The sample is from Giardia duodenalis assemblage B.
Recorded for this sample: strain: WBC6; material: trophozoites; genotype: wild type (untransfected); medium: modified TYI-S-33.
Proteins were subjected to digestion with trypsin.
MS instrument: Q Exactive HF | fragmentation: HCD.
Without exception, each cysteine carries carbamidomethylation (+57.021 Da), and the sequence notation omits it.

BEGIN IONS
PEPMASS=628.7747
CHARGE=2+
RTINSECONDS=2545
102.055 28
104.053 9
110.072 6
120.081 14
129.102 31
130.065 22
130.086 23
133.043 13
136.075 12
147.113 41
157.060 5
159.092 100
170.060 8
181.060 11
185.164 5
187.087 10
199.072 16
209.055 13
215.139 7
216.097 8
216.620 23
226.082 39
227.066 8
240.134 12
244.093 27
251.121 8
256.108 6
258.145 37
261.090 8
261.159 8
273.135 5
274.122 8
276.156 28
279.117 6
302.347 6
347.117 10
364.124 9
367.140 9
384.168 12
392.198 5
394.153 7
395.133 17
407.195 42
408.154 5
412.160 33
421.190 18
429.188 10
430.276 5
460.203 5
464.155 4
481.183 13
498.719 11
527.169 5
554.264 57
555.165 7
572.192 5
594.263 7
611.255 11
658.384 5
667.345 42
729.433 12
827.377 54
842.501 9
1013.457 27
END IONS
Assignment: ENWCLFMEK
Probability: 99%
Mass error: -1.4 ppm; Intensity explained: 71%; Observed mass: 1255.535 Da
What each peak is: immonium W at 159.092, y4 at 554.264, y6 at 827.377, y5 at 667.345, y3 at 407.195, y1 at 147.113, b2-H2O at 226.082, y2-H2O at 258.145, b3-H2O at 412.160, y1-H2O at 129.102, y2 at 276.156, a1 at 102.055, y7 at 1013.457, b2 at 244.093, y1-NH3 at 130.086, internal CLF at 421.190, immonium F at 120.081, immonium C(cam) at 133.043, y7-NH3++ at 498.719, internal WC at 347.117, immonium M at 104.053, b2-NH3 at 227.066, internal LF at 261.159, internal ME at 261.090, internal CL at 274.122, a2 at 216.097, internal FM-CO at 251.121, internal FM at 279.117, internal WCL at 460.203, internal LFM at 392.198, b4-H2O at 572.192